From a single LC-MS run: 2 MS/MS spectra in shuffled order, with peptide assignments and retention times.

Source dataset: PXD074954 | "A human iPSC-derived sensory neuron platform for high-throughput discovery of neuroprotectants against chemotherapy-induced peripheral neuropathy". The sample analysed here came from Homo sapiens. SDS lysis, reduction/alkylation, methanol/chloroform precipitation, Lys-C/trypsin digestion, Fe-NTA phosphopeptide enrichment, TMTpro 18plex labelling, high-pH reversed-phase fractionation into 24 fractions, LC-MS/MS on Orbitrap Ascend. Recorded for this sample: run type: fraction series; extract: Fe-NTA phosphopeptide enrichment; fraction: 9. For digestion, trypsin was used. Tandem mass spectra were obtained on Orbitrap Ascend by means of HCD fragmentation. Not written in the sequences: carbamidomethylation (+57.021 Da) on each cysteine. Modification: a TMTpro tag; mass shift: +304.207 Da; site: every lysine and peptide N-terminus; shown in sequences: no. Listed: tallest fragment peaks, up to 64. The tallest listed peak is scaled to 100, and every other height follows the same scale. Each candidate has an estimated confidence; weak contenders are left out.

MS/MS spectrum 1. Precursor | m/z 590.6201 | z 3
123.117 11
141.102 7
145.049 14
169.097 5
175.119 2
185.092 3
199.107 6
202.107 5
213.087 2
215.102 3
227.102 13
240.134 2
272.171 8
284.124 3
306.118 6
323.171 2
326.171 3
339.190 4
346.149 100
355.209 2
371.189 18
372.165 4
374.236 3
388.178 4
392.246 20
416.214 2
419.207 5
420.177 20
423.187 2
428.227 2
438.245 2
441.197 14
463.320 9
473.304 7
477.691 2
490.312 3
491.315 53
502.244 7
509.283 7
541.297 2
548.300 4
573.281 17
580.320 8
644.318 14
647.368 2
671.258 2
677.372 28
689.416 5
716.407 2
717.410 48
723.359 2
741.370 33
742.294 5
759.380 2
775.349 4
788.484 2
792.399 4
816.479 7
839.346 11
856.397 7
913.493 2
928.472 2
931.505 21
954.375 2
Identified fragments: 175.119: y1 +R, 272.171: y2 +P, 419.207: y3 +M[Oxidation], 671.258: y5 +AT[Phospho], 742.294: y6 +A, 839.346: y7 +P, 420.177: y7^2, 954.375: y8 +D, 477.691: y8^2, 392.246: b1 +S, 491.315: b2 +V, 717.410: b4 +PE, 816.479: b5 +V, 931.505: b6 +D, 355.209: y3-CH4SO, 502.244: y4-H3PO4, 573.281: y5-H3PO4, 644.318: y6-H3PO4, 741.370: y7-H3PO4, 775.349: y7-CH4SO, 371.189: y7-H3PO4^2, 388.178: y7-CH4SO^2, 856.397: y8-H3PO4, 473.304: b2-H2O, 913.493: b6-H2O, 463.320: a2, 689.416: a4, 788.484: a5, 141.102: internal PA-CO, 169.097: internal PA, 185.092: internal DP-CO, 199.107: internal PE-CO, 213.087: internal DP, 215.102: internal VD, 227.102: internal PE, 240.134: internal PAA, 284.124: internal DPA, 326.171: internal VPE, 441.197: internal PEVD
ID: SVPEVDPAAT[Phospho]M[Oxidation]PR (prob. 0.99)
Recorded at 41.8 min

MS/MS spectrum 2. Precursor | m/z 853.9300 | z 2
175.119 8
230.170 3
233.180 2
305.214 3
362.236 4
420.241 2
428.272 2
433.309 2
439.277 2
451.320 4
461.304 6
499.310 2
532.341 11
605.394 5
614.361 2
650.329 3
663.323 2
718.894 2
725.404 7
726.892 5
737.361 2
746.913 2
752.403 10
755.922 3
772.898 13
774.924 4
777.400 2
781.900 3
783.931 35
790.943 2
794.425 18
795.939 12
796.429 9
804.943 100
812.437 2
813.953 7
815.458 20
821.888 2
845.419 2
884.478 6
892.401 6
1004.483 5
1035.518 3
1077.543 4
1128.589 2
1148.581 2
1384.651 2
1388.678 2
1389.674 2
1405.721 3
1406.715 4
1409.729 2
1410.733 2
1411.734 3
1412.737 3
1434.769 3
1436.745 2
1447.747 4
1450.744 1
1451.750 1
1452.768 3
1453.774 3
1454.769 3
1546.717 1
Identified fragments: 175.119: y1 +R, 428.272: y3 +PR, 499.310: y4 +A, 725.404: y6 +PE, 892.401: y7 +S[Phospho], 362.236: b1 +G, 461.304: b2 +V, 532.341: b3 +A, 815.458: b6 +PAD, 794.425: y7-H3PO4, 1077.543: y10-H3PO4, 1148.581: y11-H3PO4, 884.478: b7-H3PO4, 1434.769: b12-H3PO4, 433.309: a2, 804.943: p-H3PO4^2, 845.419: p-NH3^2, 305.214: tag ion
ID: GVAPADS[Phospho]PEAPRR (prob. 0.99)
Recorded at 31.9 min